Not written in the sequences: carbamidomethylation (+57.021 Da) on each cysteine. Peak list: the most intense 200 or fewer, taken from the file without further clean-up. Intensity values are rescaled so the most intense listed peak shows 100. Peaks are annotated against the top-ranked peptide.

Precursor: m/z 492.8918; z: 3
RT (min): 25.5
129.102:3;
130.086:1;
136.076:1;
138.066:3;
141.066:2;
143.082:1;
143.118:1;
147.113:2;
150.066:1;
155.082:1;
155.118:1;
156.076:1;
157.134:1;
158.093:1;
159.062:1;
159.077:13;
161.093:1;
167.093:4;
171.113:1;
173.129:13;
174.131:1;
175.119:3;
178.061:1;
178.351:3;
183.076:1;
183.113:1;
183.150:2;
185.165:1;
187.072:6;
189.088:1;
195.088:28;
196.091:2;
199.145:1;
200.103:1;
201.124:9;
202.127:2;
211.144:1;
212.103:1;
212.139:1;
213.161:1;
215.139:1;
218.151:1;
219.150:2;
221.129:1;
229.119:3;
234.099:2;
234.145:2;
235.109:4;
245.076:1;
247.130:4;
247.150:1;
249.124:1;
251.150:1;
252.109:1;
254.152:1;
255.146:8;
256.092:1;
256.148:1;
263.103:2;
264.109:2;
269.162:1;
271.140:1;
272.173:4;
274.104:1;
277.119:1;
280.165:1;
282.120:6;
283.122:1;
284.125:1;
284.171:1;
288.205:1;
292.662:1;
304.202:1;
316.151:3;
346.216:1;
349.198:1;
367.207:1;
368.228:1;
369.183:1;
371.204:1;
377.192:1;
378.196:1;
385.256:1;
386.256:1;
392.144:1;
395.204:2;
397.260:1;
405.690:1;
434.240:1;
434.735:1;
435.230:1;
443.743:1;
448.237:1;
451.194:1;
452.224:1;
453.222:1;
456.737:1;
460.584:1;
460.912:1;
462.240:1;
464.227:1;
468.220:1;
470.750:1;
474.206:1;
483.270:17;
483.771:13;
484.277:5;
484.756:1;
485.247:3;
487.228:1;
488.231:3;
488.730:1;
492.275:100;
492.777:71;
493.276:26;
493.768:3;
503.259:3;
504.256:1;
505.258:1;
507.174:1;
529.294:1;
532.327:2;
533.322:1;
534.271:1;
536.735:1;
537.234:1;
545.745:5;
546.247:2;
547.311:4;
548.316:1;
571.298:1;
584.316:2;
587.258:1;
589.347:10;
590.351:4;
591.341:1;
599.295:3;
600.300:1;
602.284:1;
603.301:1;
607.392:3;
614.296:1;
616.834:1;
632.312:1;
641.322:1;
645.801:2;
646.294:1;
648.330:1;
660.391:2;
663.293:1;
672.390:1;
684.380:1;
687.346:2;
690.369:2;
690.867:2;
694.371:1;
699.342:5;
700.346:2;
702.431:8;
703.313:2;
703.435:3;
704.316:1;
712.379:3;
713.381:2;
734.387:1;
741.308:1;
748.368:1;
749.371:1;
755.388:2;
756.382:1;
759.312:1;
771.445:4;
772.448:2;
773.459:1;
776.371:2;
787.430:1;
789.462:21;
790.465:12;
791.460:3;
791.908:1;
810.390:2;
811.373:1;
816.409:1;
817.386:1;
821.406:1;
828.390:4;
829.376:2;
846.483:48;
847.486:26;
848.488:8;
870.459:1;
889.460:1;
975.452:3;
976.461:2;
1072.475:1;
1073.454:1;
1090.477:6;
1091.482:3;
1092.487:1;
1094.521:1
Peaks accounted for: 147.113 (y1) | 234.145 (y2) | 371.204 (y3) | 485.247 (y4) | 584.316 (y5) | 292.662 (y5++) | 699.342 (y6) | 828.390 (y7) | 975.452 (y8) | 488.231 (y8++) | 1090.477 (y9) | 545.745 (y9++) | 602.284 (y10++) | 645.801 (y11++) | 187.072 (b2) | 274.104 (b3) | 129.102 (y1-H2O) | 130.086 (y1-NH3) | 468.220 (y4-NH3) | 405.690 (y7-H2O++) | 1072.475 (y9-H2O) | 1073.454 (y9-NH3) | 536.735 (y9-H2O++) | 256.092 (b3-H2O) | 159.077 (a2) | 488.730 (y8++ 13C) | 537.234 (y9-H2O++ 13C) | 546.247 (y9++ 13C) | 700.346 (y6 13C) | 976.461 (y8 13C) | 1091.482 (y9 13C) | 1092.487 (y9 13C2)
Sequences that fit:
#1 DASIDFEDVNHSK | 99%
Chemical formula: C62H93N17O25; Explained intensity: 11%; Observed mass: 1475.654 Da; Order taken from the database: D1-A2
Probably co-isolated: HGSLGFLPR/2 at m/z 492.28, with 175.119 (y1) | 195.088 (b2) | 272.173 (y2) | 282.120 (b3) | 385.256 (y3) | 395.204 (b4) | 452.224 (b5) | 532.327 (y4) | 589.347 (y5) | 599.295 (b6) | 702.431 (y6) | 712.379 (b7) | 789.462 (y7) | 846.483 (y8)

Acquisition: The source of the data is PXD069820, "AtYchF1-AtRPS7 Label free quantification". Organism(s): Arabidopsis thaliana. Sample details: material: whole seedlings; time: 11 days old. The sample was digested using trypsin. Fragmentation by HCD; spectra measured on Orbitrap Fusion Lumos.